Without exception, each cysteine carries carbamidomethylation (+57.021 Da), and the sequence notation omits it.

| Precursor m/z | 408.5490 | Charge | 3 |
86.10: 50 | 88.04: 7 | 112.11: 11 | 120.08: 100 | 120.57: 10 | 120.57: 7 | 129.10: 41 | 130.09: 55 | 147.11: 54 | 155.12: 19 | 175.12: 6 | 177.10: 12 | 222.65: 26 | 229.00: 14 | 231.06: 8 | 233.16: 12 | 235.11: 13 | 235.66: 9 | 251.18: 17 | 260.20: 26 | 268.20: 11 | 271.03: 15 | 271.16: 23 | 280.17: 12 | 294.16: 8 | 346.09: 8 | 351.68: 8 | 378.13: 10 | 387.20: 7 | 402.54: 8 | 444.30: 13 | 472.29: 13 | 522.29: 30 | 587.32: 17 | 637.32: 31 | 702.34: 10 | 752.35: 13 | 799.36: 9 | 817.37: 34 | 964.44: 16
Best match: [Delta:H(2)C(2)]-IKGFDDDFIK - strong
Calculated mass: 1222.6234 Da
Precursor mass error: +1.5 ppm
Observed mass: 1222.625 Da
Residues whose order the peaks leave open: I1-K2, G3-F4
Peak identities: immonium L/I at 86.10, immonium D at 88.04, a1 at 112.11, immonium F at 120.08, y1-H2O at 129.10, y1-NH3 at 130.09, y1 at 147.11, internal DD at 231.06, b2-NH3 at 251.18, y2 at 260.20, b2 at 268.20, b5²⁺ at 294.16, internal DDD at 346.09, b6²⁺ at 351.68, internal FDD at 378.13, precursor-H2O³⁺ at 402.54, a4 at 444.30, b4 at 472.29, y4 at 522.29, b5 at 587.32, y5 at 637.32, b6 at 702.34, y6 at 752.35, b7-H2O at 799.36, b7 at 817.37, b8 at 964.44

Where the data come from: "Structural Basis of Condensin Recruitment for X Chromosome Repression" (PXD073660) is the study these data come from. Taxonomy: Caenorhabditis elegans. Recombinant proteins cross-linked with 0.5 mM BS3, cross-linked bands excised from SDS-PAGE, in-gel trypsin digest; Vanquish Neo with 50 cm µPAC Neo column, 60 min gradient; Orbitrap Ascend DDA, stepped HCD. Sample details: treatment: BS3 cross-linking; dose: 0.5 mM BS3; extract: in-gel trypsin digest of cross-linked bands. Enzyme used for proteolysis: trypsin. Data acquired on Orbitrap Ascend.